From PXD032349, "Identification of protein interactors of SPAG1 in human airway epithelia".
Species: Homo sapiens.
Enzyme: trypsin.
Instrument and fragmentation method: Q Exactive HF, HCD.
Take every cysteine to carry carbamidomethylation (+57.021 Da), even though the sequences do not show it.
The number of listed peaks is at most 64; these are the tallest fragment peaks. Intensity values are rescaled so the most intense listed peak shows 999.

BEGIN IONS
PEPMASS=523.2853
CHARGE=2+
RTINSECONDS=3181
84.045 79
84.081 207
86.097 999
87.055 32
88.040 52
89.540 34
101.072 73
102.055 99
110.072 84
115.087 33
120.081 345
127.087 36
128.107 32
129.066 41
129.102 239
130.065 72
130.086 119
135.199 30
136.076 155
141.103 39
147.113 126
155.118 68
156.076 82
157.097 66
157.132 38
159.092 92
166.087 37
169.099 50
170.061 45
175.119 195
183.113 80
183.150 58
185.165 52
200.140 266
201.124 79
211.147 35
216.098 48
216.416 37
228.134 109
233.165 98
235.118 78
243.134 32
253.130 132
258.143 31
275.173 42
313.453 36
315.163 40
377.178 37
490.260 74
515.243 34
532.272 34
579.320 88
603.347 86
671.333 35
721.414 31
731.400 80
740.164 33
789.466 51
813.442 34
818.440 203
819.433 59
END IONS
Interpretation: NLSQILSDR
ID confidence: 99%
Modifications: none
Monoisotopic mass: 1044.5564 Da
Share of listed intensity explained: 41%
Taxon: Homo sapiens
Residues the ladder does not order: N1-L2, S7-D8
Matched peaks: 175.12 y1; 377.18 y3; 490.26 y4; 603.35 y5; 731.40 y6; 818.44 y7; 228.13 b2; 315.16 b3; 87.06 a1; 200.14 a2; 84.05 Imm-Q-NH3; 86.10 Imm-L/I; 88.04 Imm-D; 101.07 Imm-Q